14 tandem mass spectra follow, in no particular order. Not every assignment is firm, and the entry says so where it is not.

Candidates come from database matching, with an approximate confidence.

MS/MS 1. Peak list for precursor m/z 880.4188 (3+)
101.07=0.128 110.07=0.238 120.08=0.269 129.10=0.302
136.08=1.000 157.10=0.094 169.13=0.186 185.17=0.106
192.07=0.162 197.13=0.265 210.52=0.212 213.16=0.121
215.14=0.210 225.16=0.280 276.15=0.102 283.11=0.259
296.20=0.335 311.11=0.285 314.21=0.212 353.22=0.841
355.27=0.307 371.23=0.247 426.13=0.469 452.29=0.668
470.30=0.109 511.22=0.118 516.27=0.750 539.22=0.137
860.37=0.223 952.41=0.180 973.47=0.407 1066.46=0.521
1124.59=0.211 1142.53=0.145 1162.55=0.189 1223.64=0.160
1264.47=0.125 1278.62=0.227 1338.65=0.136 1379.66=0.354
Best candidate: MHGLGNSYIYVNQFEEQLPE[Methyl]EK 35%
Annotated peaks:
mz,ion
101.07,immonium Q
110.07,immonium H
120.08,immonium F
129.10,y1-H2O
136.08,immonium Y
276.15,y2
516.27,y4
860.37,b8
973.47,b9
1162.55,y9

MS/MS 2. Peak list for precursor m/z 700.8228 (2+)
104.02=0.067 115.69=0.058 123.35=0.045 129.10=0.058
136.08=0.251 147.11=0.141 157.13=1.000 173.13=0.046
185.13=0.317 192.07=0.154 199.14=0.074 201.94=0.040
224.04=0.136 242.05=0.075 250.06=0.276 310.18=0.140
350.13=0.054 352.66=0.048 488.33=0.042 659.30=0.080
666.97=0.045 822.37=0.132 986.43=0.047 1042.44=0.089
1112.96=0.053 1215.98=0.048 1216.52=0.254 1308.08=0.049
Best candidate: ALSSGYYDAYYK 99%
Annotated peaks:
mz,ion
129.10,y1-H2O
136.08,immonium Y
147.11,y1
157.13,a2
185.13,b2
310.18,y2
350.13,internal YDA
659.30,y5
822.37,y6
1042.44,y8
1216.52,y10

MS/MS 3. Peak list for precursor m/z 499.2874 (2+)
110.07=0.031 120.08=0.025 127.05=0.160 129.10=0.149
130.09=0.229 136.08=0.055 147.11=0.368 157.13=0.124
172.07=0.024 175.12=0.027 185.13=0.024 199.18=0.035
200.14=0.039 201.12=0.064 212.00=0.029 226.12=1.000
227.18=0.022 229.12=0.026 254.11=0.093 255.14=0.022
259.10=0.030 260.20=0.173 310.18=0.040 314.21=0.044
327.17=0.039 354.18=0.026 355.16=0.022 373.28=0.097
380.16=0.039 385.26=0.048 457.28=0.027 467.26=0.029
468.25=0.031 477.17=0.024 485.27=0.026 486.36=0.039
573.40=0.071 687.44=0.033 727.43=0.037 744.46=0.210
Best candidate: N[Ammonia-loss]GVGNSILIK 55%
Annotated peaks:
mz,ion
127.05,a2
129.10,y1-H2O
130.09,y1-NH3
147.11,y1
172.07,internal GN
199.18,internal IL-CO
201.12,internal SI
226.12,a3
227.18,internal IL
254.11,b3
259.10,internal GNS
260.20,y2
314.21,internal SIL
373.28,y3
486.36,y4
573.40,y5
687.44,y6
727.43,y7-NH3
744.46,y7

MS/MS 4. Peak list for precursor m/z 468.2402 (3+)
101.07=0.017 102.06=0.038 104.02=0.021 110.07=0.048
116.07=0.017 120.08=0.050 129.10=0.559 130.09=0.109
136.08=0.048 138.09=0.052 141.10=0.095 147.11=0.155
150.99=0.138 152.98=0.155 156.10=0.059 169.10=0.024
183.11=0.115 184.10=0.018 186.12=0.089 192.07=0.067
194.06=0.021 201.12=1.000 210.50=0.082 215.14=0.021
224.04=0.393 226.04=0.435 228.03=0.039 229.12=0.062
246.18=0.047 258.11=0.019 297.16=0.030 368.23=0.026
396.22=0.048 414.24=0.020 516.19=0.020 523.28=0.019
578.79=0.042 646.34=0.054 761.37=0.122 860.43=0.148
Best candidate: DLEGKVDE[Methyl]EQVK 45%; alternatively DLEGKVDEE[Methyl]QVK 45%
These differ only in where the modification sits.
Annotated peaks for the leading candidate:
mz,ion
101.07,immonium Q
102.06,immonium E
129.10,y1-H2O
130.09,y1-NH3
147.11,y1
201.12,a2
229.12,b2
246.18,y2
414.24,internal EGKV
516.19,internal DE[Methyl]EQ
523.28,y9++
578.79,y10-H2O++
646.34,y5
761.37,y6
860.43,y7

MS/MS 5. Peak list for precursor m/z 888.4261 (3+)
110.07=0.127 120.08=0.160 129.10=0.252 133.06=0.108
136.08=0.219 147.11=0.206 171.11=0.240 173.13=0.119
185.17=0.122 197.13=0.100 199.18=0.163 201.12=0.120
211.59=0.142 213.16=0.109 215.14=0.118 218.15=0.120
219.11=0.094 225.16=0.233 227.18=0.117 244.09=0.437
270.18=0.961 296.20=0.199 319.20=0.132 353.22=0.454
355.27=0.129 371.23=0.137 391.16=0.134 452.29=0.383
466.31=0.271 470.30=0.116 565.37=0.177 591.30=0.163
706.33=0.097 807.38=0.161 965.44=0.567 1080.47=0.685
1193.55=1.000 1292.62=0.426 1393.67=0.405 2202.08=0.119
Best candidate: DQFAPSVYDENHPIGE[Methyl]IYQDIAK 10%; alternatively DQFAPSVYDE[Methyl]NHPIGEIYQDIAK 10%; alternatively DQFAPSVYDENHPIGEIYQD[Methyl]IAK 5%; alternatively DQFAPSVYD[Methyl]ENHPIGEIYQDIAK 5%
These differ only in where the modification sits.
Annotated peaks for the leading candidate:
mz,ion
110.07,immonium H
120.08,immonium F
129.10,y1-H2O
136.08,immonium Y
147.11,y1
201.12,y2-NH3
218.15,y2
244.09,b2
391.16,b3
807.38,b14++
2202.08,y19

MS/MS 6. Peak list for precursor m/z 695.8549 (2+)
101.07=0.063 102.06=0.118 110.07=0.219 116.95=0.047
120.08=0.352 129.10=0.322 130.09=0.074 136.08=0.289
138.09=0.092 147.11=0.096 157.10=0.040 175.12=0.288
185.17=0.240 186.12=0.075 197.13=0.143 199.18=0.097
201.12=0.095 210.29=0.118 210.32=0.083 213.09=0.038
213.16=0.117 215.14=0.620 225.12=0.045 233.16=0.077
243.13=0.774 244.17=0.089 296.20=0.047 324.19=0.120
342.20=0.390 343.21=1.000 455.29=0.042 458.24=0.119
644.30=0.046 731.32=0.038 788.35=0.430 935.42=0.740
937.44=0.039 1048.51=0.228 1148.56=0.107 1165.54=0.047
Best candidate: EIVIFGSADDPAR picked at isotope +1 99%
Annotated peaks:
mz,ion
102.06,a1
120.08,immonium F
175.12,y1
185.17,internal IV-CO
213.09,internal DP
213.16,internal IV
215.14,a2
225.12,b2-H2O
243.13,b2
324.19,b3-H2O
342.20,b3
343.21,y3
455.29,b4
458.24,y4
644.30,y6
731.32,y7
788.35,y8
935.42,y9
1048.51,y10

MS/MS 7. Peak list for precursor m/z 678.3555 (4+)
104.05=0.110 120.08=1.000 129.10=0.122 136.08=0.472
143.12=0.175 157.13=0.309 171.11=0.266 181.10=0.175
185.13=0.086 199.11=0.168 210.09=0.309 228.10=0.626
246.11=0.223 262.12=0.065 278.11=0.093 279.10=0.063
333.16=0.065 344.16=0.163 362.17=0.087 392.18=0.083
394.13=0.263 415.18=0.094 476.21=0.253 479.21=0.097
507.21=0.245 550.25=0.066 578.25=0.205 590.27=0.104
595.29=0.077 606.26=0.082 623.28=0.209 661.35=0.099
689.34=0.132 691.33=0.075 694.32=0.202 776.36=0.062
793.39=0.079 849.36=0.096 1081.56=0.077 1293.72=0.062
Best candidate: NRDGFVMGEGAGIIVLEE[Methyl]LEHALAR 10%; alternatively NRDGFVMGEGAGIIVLE[Methyl]ELEHALAR 10%; alternatively NRDGFVMGEGAGIIVLEELE[Methyl]HALAR 10%
These differ only in where the modification sits.
Annotated peaks for the leading candidate:
mz,ion
104.05,immonium M
120.08,immonium F
590.27,b5
661.35,a6
689.34,b6
1081.56,y9
1293.72,y11

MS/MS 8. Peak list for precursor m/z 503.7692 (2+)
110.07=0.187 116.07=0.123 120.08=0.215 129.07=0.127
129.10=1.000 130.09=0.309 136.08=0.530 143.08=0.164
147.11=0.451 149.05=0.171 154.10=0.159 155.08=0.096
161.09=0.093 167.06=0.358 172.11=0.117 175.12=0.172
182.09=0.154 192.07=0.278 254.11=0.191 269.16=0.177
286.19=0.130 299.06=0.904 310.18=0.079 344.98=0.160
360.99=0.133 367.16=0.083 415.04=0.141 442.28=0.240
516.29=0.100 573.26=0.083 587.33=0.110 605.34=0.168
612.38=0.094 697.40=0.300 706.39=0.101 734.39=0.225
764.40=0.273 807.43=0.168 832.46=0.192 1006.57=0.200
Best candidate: QATTYGVPR[Methyl] 85%
Annotated peaks:
mz,ion
136.08,immonium Y
172.11,a2
182.09,b2-H2O
269.16,y2-NH3
286.19,y2
442.28,y4
605.34,y5
706.39,y6
807.43,y7

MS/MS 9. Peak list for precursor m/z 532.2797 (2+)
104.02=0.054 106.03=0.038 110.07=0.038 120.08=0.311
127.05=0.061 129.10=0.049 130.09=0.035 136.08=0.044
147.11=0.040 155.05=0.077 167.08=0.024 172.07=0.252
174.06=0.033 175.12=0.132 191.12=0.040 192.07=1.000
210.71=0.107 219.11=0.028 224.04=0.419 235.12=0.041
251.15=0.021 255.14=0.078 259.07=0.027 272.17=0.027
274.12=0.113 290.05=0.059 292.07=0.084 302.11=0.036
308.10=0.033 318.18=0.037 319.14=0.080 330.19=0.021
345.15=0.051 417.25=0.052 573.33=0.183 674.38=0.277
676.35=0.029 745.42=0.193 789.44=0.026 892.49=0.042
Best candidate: GNFATGVVE[Methyl]R 90%
Annotated peaks:
mz,ion
120.08,immonium F
155.05,b2-NH3
172.07,b2
175.12,y1
302.11,b3-NH3
318.18,y2
319.14,b3
417.25,y3
573.33,y5
674.38,y6
745.42,y7
892.49,y8

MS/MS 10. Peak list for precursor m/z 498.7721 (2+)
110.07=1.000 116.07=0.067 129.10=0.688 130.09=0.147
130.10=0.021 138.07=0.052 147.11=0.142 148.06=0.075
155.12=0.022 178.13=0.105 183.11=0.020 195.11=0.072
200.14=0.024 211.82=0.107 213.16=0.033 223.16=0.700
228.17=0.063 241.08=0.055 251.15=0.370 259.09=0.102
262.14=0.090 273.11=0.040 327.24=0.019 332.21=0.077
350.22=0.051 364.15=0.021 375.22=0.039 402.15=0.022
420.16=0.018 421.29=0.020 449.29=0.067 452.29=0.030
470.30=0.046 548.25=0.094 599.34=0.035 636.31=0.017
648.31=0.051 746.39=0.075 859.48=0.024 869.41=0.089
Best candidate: HIVVKE[Methyl]EE 60%; alternatively HIVVKEE[Methyl]E 30%
These differ only in where the modification sits.
Annotated peaks for the leading candidate:
mz,ion
110.07,immonium H
148.06,y1
213.16,internal IV
223.16,a2
228.17,internal VK
251.15,b2
259.09,y2-H2O
273.11,internal E[Methyl]E
327.24,internal VVK
332.21,b3-H2O
350.22,b3
402.15,y3-H2O
420.16,y3
421.29,a4
449.29,b4
470.30,internal VVKE[Methyl]
548.25,y4
746.39,y6
859.48,y7

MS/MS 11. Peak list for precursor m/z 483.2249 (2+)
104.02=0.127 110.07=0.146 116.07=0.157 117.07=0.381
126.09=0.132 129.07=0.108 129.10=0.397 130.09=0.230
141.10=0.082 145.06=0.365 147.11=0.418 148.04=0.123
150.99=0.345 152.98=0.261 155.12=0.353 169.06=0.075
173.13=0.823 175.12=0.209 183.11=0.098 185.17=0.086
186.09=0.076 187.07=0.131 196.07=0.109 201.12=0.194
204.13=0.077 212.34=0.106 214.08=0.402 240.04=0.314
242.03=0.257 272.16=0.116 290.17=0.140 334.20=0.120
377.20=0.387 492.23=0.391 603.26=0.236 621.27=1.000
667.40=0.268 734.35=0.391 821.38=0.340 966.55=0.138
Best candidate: GSSLEDSE[Methyl]K 90%
Annotated peaks:
mz,ion
117.07,a2
129.10,y1-H2O
130.09,y1-NH3
145.06,b2
147.11,y1
173.13,internal SL-CO
183.11,internal SL-H2O
201.12,internal SL
214.08,b3-H2O
272.16,y2-H2O
290.17,y2
377.20,y3
492.23,y4
603.26,y5-H2O
621.27,y5
734.35,y6
821.38,y7

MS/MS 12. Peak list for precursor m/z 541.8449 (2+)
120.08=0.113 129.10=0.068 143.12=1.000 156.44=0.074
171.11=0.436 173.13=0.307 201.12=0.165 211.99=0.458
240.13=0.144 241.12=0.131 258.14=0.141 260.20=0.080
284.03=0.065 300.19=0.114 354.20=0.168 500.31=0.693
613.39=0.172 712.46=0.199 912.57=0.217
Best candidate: AVSLVLPE[Methyl]LK 85%
Annotated peaks:
mz,ion
129.10,y1-H2O
143.12,a2
171.11,b2
173.13,internal SL-CO
201.12,internal SL
240.13,b3-H2O
241.12,internal PE[Methyl]
258.14,b3
260.20,y2
300.19,internal VSL
354.20,internal LPE[Methyl]
500.31,y4
613.39,y5
712.46,y6
912.57,y8

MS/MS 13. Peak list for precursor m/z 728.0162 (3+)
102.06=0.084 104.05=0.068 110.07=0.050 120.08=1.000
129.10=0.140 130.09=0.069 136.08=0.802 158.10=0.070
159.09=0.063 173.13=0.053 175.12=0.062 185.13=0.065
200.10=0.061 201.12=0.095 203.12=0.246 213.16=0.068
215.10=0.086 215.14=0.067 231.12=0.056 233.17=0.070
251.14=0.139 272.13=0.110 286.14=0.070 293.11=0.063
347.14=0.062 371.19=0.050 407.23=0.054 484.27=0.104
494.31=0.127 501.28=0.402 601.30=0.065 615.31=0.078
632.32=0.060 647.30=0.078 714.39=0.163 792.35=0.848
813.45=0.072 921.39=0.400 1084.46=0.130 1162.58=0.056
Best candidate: MVDGVVLVVDAYEGCMPQTR 90%
Annotated peaks:
mz,ion
102.06,immonium E
104.05,immonium M
136.08,immonium Y
175.12,y1
203.12,a2
213.16,internal VL
215.10,internal VD
231.12,b2
251.14,y4++
272.13,internal VDG
286.14,internal VDA
293.11,internal YE
371.19,internal VDGV
501.28,y4
601.30,b6
632.32,y5
714.39,b7
792.35,y7
813.45,b8
921.39,y8
1084.46,y9

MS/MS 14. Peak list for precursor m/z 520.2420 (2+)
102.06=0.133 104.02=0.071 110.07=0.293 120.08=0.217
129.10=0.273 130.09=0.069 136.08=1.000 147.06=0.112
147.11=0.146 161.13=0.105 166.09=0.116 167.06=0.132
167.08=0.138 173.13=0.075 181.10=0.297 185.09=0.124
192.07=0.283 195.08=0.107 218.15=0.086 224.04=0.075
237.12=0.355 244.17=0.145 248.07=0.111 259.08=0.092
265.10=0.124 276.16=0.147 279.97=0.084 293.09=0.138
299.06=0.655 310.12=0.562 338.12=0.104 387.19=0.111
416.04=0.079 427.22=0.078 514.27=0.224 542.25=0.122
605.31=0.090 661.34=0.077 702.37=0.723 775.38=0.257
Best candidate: unidentified

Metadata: The material is from Bacillus subtilis subsp. subtilis str. 168. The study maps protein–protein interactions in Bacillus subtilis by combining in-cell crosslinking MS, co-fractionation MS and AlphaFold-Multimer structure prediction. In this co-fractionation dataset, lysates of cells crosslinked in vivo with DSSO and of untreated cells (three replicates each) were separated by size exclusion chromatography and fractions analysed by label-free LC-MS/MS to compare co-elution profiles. Cleavage enzyme: trypsin. Instrument | Q Exactive.